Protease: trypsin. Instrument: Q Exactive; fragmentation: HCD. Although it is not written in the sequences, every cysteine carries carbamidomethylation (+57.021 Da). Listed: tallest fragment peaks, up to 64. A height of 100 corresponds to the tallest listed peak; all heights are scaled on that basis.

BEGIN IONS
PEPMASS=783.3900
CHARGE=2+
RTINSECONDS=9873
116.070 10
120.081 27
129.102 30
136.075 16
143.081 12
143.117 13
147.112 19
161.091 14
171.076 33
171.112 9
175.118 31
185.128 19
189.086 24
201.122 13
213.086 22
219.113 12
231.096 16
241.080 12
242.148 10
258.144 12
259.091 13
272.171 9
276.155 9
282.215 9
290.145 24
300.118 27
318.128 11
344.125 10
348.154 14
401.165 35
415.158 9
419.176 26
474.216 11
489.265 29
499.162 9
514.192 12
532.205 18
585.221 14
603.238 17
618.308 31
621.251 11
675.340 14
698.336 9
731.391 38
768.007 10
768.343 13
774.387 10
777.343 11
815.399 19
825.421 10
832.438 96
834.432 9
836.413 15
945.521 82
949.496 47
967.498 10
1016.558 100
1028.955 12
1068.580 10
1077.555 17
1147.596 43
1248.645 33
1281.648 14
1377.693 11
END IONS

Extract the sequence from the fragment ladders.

At charge 2+, a precursor m/z of 783.3900 gives a neutral mass of 1564.765 Da.

The y ladder begins at 19.018 (water plus a proton) and is read from the C-terminus:
y1 147.112: +128.094 = K
y2 276.155: +129.043 = E
y4 489.265: +213.110 = possibly G + R, or N + V
y5 618.308: +129.043 = E
y6 731.391: +113.083 = L/I
y7 832.438: +101.047 = T
y8 945.521: +113.083 = L/I
y9 1016.558: +71.037 = A
y10 1147.596: +131.038 = M
y11 1248.645: +101.049 = T
y12 1377.693: +129.048 = E
Final y -> MH+: 188.08 = possibly G + M, or S + T

b ladder as read from the N-terminus, with a proton (1.007) as the base:
b2 189.086: +188.079 = possibly G + M, or S + T
b3 318.128: +129.042 = E
b4 419.176: +101.048 = T
b6 621.251: +202.075 = possibly A + M, or D + S

These steps get as far as [gap 188.079]ETMALTLE[gap 213.110]EK, leaving the gaps open. L stands for leucine or isoleucine, which have the same mass.

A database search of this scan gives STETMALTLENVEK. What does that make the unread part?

188.079 = ST (calculated 188.080)
213.110 = NV (calculated 213.111)
The whole peptide comes to 1564.765 Da, against 1564.765 measured.

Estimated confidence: 99%
Ion assignments:
ion	m/z
y1-H2O	129.102
y1	147.112
a2	161.091
b2-H2O	171.076
int AL	185.128
b2	189.086
int TE-H2O	213.086
int TE	231.096
y2-H2O	258.144
y2	276.155
b3-H2O	300.118
b3	318.128
b4-H2O	401.165
b4	419.176
y4	489.265
b5-H2O	532.205
b6-H2O	603.238
y5	618.308
b6	621.251
y6	731.391
prec-H2O^2	774.387
y7	832.438
y8	945.521
y9	1016.558
y10	1147.596
y11	1248.645
y12	1377.693